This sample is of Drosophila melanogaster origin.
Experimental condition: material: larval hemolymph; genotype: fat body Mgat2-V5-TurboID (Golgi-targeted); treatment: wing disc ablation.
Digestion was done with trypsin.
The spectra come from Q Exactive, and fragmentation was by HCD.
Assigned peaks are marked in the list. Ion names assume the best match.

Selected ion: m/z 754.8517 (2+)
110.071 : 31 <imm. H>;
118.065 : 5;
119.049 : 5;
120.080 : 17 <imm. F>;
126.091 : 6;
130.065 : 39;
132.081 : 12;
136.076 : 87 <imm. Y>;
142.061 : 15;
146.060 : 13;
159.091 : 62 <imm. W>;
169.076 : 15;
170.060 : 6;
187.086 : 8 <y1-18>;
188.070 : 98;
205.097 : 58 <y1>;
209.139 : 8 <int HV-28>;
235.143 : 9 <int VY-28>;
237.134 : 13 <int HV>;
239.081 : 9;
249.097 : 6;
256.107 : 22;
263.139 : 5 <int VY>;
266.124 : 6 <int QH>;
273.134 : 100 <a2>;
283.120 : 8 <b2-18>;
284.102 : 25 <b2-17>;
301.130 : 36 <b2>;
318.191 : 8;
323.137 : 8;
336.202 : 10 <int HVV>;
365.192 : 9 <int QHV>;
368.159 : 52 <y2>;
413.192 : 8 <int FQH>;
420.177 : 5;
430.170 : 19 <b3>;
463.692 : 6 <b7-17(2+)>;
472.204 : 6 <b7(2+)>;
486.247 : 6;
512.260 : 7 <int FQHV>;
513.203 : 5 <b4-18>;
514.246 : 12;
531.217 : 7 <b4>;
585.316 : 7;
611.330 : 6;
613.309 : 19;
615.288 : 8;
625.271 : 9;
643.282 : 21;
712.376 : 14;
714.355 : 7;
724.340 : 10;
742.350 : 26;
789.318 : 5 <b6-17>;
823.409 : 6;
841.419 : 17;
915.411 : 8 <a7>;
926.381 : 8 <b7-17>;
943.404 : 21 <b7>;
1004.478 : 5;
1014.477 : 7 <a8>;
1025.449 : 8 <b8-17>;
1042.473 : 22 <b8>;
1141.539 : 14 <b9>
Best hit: NWETFQHVVYW
Match confidence: 99%
Modifications: none | Formula: C74H93N17O18 | Precursor error: +0.3 ppm | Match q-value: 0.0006 | Protein match: Larval serum protein 2 (Lsp2, Q24388) | Taxon: Drosophila melanogaster | Observed mass: 1507.689 Da | Cleavage: one end was not made by the enzyme